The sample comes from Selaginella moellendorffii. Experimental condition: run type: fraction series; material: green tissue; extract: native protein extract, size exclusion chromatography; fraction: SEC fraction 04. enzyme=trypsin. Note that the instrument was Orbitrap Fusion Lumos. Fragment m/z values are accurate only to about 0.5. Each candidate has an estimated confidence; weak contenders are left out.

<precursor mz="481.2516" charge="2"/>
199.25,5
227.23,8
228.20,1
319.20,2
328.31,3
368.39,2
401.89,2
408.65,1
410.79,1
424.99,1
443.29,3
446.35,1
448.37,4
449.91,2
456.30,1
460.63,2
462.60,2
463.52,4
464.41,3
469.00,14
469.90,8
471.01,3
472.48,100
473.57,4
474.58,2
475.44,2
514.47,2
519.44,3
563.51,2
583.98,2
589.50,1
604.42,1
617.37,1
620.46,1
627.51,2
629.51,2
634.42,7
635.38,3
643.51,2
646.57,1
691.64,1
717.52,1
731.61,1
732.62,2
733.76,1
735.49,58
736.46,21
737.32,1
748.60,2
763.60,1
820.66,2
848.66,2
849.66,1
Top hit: ILTDAESGR [very strong, 99%]
PTMs: none; Error: +1.1 ppm; Intensity explained: 72%; Bonds covered: 5 of 8; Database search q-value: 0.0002; Species: Selaginella moellendorffii; Neutral mass: 960.489 Da
Fragment matches: 448.37 [y4], 519.44 [y5], 634.42 [y6], 735.49 [y7], 368.39 [y7²⁺], 848.66 [y8], 227.23 [b2], 328.31 [b3], 443.29 [b4], 199.25 [a2], 472.48 [p-H2O²⁺], 635.38 [y6 M+1], 736.46 [y7 M+1], 849.66 [y8 M+1]